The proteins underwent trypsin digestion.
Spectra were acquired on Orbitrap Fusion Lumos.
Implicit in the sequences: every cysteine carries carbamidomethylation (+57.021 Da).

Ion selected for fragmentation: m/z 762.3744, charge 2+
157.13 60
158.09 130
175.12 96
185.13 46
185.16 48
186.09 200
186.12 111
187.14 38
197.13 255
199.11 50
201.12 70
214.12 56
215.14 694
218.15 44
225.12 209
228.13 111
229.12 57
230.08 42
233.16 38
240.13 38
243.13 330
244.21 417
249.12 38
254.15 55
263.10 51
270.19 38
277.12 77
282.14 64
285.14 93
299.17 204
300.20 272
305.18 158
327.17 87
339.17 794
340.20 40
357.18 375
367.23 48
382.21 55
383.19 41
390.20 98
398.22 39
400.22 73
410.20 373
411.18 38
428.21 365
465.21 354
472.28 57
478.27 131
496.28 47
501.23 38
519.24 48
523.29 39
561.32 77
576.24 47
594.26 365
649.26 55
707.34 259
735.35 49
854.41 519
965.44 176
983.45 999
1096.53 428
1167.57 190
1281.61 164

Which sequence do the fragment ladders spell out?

At charge 2+, a precursor m/z of 762.3744 gives a neutral mass of 1522.734 Da.

y series from the C-terminal end, starting value H2O + H+ (19.018):
y2 218.15: +199.13 = tentatively A + K, order unknown
y3 305.18: +87.03 = S
y4 465.21: +160.03 = C(+57.02)
y5 594.26: +129.05 = E
y6 707.34: +113.08 = L/I
y7 854.41: +147.07 = F
y8 983.45: +129.04 = E
y9 1096.53: +113.08 = L/I
y10 1167.57: +71.04 = A
y11 1281.61: +114.04 = N
From the end of the y ladder to the whole peptide (MH+): 242.13 = tentatively E + L/I, or K + N, order unknown

Series: b; read from: N-terminus; start: a proton (1.007):
b2 243.13: +242.12 = tentatively E + L/I, or K + N, order unknown
b3 357.18: +114.05 = N
b4 428.21: +71.03 = A

Putting the steps together: (242.12 Da)NALEFLECS(199.13 Da). This is not a full sequence. L is written for L/I.

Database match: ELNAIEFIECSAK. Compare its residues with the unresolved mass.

EL accounts for the 242.12 gap (calc. 242.127).
AK accounts for the 199.13 gap (calc. 199.132).
The whole peptide comes to 1522.734 Da, against 1522.734 measured.

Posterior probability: 99%
Identified fragments: y8+ = 983.45; b3-H2O+ = 339.17; a2+ = 215.14; y7+ = 854.41; y9+ = 1096.53; b3+ = 357.18; b4-H2O+ = 410.20; b4+ = 428.21; y5+ = 594.26; y4+ = 465.21; b2+ = 243.13; y6+ = 707.34; b2-H2O+ = 225.12; LNA internal = 299.17; NA internal = 186.09; y10+ = 1167.57; y8-H2O+ = 965.44; y11+ = 1281.61; y3+ = 305.18; NA-CO internal = 158.09; LN internal = 228.13; IEF internal = 390.20; EF internal = 277.12; a4+ = 400.22; y2-NH3+ = 201.12; AI-CO internal = 157.13; y5-H2O+ = 576.24; AI internal = 185.13; y2+ = 218.15; b5-H2O+ = 523.29; b4-NH3+ = 411.18; EF-CO internal = 249.12